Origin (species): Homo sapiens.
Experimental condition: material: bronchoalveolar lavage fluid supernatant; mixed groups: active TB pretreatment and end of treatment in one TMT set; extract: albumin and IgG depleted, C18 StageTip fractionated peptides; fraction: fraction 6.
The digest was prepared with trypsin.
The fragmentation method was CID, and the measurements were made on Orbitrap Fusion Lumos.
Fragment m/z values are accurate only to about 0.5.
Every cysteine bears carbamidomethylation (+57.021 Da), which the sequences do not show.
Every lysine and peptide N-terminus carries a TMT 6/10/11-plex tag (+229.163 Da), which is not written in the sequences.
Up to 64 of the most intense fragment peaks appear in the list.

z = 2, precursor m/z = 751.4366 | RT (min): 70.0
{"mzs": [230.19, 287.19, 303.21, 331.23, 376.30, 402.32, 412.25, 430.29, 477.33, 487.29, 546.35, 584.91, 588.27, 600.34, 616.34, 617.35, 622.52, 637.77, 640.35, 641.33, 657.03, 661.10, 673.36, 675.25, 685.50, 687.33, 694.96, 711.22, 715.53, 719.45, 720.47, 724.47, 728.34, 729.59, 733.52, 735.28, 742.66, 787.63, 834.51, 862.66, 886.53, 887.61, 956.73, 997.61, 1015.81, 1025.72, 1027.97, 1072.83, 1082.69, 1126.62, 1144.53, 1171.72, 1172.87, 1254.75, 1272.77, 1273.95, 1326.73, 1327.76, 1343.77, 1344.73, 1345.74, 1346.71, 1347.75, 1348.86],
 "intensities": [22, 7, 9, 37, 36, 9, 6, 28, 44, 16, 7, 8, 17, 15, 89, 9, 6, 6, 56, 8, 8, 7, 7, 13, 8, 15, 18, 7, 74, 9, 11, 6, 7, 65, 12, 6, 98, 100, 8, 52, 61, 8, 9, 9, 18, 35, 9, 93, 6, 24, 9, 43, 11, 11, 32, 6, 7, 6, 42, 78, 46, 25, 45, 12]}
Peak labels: 376.30 = y1, 477.33 = y2, 640.35 = y3, 787.63 = y4, 886.53 = y5, 1171.72 = y8, 331.23 = b1, 430.29 = b2, 487.29 = b3, 616.34 = b4, 715.53 = b5, 862.66 = b6, 1025.72 = b7, 1126.62 = b8, 622.52 = y3-H2O, 412.25 = b2-H2O, 303.21 = a1, 402.32 = a2, 834.51 = a6, 997.61 = y6-H2O or a7, 742.66 = p-H2O++, 617.35 = b4 isotope, 641.33 = y3 isotope, 887.61 = y5 isotope, 1172.87 = y8 isotope
Ranking:
- TVGEVFYTK [99%]
Modifications: only the fixed ones
Monoisotopic mass: 1500.8594 Da
Intensity explained: 54%
Protein: Choline transporter-like protein 4 (SLC44A4, Q53GD3)
Residues: 135-143
Protein's organism: Homo sapiens
Precursor neutral mass: 1500.859 Da
Termini: one end was not made by the enzyme
Order not fixed by the main ion series: none